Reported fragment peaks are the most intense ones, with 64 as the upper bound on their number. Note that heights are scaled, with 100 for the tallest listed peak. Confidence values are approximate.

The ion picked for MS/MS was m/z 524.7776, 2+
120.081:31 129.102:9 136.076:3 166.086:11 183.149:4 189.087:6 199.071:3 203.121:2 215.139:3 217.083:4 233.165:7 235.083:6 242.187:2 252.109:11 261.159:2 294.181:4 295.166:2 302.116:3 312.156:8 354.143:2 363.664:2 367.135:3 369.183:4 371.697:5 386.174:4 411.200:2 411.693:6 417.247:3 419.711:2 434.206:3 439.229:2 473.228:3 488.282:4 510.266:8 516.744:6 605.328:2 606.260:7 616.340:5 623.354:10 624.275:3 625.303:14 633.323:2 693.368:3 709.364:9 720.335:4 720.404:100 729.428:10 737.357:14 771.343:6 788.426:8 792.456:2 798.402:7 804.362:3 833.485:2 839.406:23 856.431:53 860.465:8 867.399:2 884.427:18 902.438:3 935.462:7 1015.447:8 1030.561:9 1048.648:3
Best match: STMLQAIER
Confidence: very strong
Mods: none
Molecular formula: C43H77N13O15S
Calculated monoisotopic mass: 1047.5383 Da
Taxon: Homo sapiens
Neutral mass: 1047.541 Da
Identified fragments: 417.247 is y3, 488.282 is y4, 616.340 is y5, 729.428 is y6, 860.465 is y7, 189.087 is b2, 302.116 is b3-H2O, 856.431 is b8-H2O
Apparently also in the isolation window: NHDKEIFF (2+), giving 166.086 is y1, 252.109 is b2, 367.135 is b3, 624.275 is b5, 737.357 is b6, 798.402 is y6, 884.427 is b7, 935.462 is y7

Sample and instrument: Taxonomy: Homo sapiens. Conditions of this sample: material: primary tumor tissue (colon); clinical group: colorectal adenocarcinoma; extract: HLA class I peptides (W6/32 immunoprecipitation). These peptides were analyzed without prior protease digestion. Measurements were performed with Orbitrap Ascend as the instrument.